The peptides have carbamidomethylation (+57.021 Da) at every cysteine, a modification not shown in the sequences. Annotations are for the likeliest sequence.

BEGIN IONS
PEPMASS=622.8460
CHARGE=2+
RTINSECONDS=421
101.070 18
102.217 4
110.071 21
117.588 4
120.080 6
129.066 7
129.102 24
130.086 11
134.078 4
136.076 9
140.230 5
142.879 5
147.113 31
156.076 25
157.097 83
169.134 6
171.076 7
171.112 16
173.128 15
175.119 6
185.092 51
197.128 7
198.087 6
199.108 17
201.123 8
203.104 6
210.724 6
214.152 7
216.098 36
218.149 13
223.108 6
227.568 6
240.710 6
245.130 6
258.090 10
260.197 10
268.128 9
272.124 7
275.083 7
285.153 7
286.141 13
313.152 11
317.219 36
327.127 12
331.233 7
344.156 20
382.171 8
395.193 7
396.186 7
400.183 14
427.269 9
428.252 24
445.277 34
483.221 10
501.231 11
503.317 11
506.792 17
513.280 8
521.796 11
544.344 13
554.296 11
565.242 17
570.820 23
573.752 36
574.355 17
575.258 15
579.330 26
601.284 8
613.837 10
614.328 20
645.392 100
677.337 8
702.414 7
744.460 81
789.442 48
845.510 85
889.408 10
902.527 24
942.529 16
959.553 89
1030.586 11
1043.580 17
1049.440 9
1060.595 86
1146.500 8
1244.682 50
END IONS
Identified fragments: {"147.113": "y1", "260.197": "y2", "317.219": "y3", "445.277": "y4", "544.344": "y5", "645.392": "y6", "744.460": "y7", "845.510": "y8", "959.553": "y9", "1060.595": "y10", "579.330": "y11(2+)", "185.092": "b2", "286.141": "b3", "400.183": "b4", "501.231": "b5", "129.102": "y1-H2O", "130.086": "y1-NH3", "427.269": "y4-H2O", "428.252": "y4-NH3", "942.529": "y9-NH3", "1043.580": "y10-NH3", "521.796": "y10-H2O(2+)", "570.820": "y11-NH3(2+)", "268.128": "b3-H2O", "382.171": "b4-H2O", "483.221": "b5-H2O", "157.097": "a2", "613.837": "p-H2O(2+)", "614.328": "p-NH3(2+)", "1244.682": "p", "171.112": "internal GL", "173.128": "internal TV-CO", "198.087": "internal TN-H2O", "199.108": "internal PT", "201.123": "internal TV", "216.098": "internal TN", "285.153": "internal VQG", "313.152": "internal PTN", "101.070": "imm. Q"}
Peptide: SPTNTVTVQGLK 99%
Modifications: none
Molecular formula: C53H93N15O19
Theoretical neutral mass: 1243.6772 Da
Precursor mass error: +0.2 ppm
Explained intensity: 69%
Bond coverage: 11 of 11
Residues whose order the peaks leave open: none

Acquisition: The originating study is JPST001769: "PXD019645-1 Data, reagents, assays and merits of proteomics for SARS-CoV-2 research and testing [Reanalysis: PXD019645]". Digested with trypsin. Acquired on Orbitrap Fusion Lumos.